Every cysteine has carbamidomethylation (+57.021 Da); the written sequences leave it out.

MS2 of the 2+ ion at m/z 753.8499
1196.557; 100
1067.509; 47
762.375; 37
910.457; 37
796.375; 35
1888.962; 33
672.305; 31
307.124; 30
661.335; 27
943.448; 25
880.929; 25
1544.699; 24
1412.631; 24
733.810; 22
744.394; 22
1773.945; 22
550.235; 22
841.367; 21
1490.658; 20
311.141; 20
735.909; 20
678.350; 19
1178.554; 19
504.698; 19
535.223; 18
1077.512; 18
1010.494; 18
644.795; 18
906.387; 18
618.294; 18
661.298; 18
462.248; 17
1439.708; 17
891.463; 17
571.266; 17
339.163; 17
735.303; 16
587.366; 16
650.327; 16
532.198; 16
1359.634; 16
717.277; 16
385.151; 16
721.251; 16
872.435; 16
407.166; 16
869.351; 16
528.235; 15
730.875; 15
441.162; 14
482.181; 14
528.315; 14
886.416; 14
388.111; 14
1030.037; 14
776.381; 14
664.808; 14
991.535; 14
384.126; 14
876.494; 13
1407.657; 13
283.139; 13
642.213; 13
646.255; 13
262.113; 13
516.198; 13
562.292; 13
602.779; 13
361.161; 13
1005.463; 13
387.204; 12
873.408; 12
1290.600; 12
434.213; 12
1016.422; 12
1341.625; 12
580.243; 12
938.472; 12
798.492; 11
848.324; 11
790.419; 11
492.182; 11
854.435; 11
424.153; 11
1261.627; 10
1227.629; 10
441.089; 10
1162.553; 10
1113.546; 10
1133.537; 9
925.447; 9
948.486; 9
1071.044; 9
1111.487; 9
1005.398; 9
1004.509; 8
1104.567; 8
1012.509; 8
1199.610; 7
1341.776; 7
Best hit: FYEGTFNWESVK
Est. probability: 99%
Could also be: -
Modifications: none | Intensity explained: 19% | Backbone bonds with an ion: 6 of 11 | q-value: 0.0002 | Taxon: Mus musculus | Precursor neutral mass: 1505.685 Da | Order taken from the database: T5-F6, N7-W8, E9-K12
Assigned peaks:
m/z 462.248: y4
m/z 762.375: y6 +NW
m/z 1010.494: y8 +TF
m/z 1067.509: y9 +G
m/z 1196.557: y10 +E
m/z 1359.634: y11 +Y
m/z 311.141: b2 +FY
m/z 1178.554: y10-18
m/z 1341.625: y11-18
m/z 580.243: b5-18
m/z 841.367: b7-18
m/z 283.139: a2

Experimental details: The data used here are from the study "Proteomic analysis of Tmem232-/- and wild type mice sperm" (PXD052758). Taxon: Mus musculus. Conditions of this sample: material: sperm from caudal epididymis; time: 8 weeks old; multiplexed genotypes: Tmem232 knockout and wild type. Protease: trypsin. The measurements were made on timsTOF Pro. Charge deconvolution was applied to those fragments whose charge was readable.